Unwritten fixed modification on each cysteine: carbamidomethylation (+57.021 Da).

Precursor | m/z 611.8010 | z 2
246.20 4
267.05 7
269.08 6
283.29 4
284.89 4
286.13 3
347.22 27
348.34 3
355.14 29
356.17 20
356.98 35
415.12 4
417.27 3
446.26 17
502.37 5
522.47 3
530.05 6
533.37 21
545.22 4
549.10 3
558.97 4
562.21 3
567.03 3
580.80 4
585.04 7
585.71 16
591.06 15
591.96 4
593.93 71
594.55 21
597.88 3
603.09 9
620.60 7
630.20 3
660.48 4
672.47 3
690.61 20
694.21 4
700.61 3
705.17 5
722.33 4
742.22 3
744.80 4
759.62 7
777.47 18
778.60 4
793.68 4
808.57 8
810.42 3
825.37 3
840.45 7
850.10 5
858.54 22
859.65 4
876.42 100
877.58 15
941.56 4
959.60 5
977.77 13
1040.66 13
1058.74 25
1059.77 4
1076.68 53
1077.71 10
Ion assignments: y2 at 246.20; y3 at 347.22; y4 at 446.26; y5 at 533.37; y8 at 808.57; b4 at 502.37; b6 at 690.61; b7 at 777.47; b8 at 876.42; b9 at 977.77; b10 at 1076.68; b6-H2O at 672.47; b8-H2O at 858.54; b9-H2O at 959.60; b10-H2O at 1058.74; precursor-H2O++ at 603.09; b7 M+1 at 778.60; b8-H2O M+1 at 859.65; b8 M+1 at 877.58; b10-H2O M+1 at 1059.77; b10 M+1 at 1077.71
Call: IWDSTSSVTVQ
Chance of being right: 99%
Modifications: none | Elemental formula: C53H83N13O20 | Calculated mass: 1221.5877 Da | Error: -0.2 ppm | Explained intensity: 51% | From protein: Uncharacterized protein (PTTT1_LOCUS37588, A0A8J9X4X0) | Location: 32-42 | Species: Phaeodactylum tricornutum | Termini: one end was not made by the enzyme | Order taken from the database: I1-D3, T5-S6

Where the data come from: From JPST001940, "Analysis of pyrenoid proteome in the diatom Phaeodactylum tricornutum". Biological source: Phaeodactylum tricornutum. The study sought the protein components of the pyrenoid in the diatom Phaeodactylum tricornutum, which is hard to isolate intact. Cells were crosslinked in vivo with photoreactive amino acids, Rubisco (RbcL)-enriched fractions were obtained, and these were analysed by LC-MS/MS to identify pyrenoid proteins. The proteins underwent trypsin digestion. Tandem mass spectra were obtained on LTQ Orbitrap. Low-resolution MS/MS; allow 0.5 m/z on fragment masses.